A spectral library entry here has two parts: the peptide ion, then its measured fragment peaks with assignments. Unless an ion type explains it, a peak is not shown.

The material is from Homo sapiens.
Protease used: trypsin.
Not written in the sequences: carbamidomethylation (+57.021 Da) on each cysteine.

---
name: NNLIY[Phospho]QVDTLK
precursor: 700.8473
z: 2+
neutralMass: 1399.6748
mz: [229.09,325.15,342.18,361.24,455.26,476.27,530.26,557.33,575.34,578.28,586.80,685.39,692.33,703.40,908.38,946.43,1042.50,1059.51,1172.58]
rel: [1302,1177,1462,1059,1681,1143,1235,966,1268,1177,3706,1017,2698,1689,1025,10000,983,3975,958]
label: ["b2","b3-NH3","b3","y3","b4","y4","y8++","y5-H2O","y5","y9-NH3++","y9++","y6-H2O","p-NH3++","y6","b7-NH3","y7","y8-NH3","y8","y9"]
Confidence: 0.99

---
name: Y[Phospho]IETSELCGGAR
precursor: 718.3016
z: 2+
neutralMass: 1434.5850
mz: [329.12,486.17,520.23,587.22,587.78,596.78,633.31,709.80,762.36,803.29,849.39,950.43,1061.45,1079.47]
rel: [9429,1125,2150,1652,2485,702,3992,2150,2690,1930,1769,1184,1681,10000]
label: ["a2","b3","y5","b4","y11-H2O++","y11++","y6","p-NH3++","y7","b6","y8","y9","y10-H2O","y10"]
Confidence: 0.99

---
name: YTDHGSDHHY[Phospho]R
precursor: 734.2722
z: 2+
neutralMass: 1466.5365
mz: [517.21,544.71,555.21,602.22,692.26,725.27,725.77,776.28,876.31,894.34,913.34]
rel: [1792,2185,1433,2370,2496,3027,10000,1769,1179,774,624]
label: ["b4","y8++","y3","y9++","y4","p-H2O++","p-NH3++","b7","y6-H2O","y6","b8"]
Confidence: 0.90

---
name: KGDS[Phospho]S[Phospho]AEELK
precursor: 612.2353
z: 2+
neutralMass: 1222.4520
mz: [389.24,499.19,563.25,603.23,603.72,635.15,658.35,737.25,738.30,756.33,866.29,964.28,997.39,1077.34]
rel: [509,635,10000,1216,602,576,476,465,435,539,699,1784,736,509]
label: ["y3","y9-H3PO4++","p-H3PO4++","p-H2O++","p-NH3++","b5","y6-H3PO4","b7-H3PO4","y6-H2O","y6","b8-H3PO4","b8","y9-H3PO4","b9"]
Confidence: 0.99